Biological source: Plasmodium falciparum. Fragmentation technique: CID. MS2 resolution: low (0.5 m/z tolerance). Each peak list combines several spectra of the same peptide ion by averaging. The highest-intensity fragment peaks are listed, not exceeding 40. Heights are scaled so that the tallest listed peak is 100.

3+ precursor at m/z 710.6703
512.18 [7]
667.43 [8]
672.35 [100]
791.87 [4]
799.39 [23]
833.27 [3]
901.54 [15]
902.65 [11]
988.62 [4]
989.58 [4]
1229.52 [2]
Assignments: 512.18: y_4, 799.39: y_7, 901.54: b_9, 988.62: b_10, 1229.52: y_11
Possible identities:
#1 IPSTSNSTLSSQQVSTS(ph)PTK (0.45)
#2 IPSTSNSTLSSQQVSTSPT(ph)K (0.05)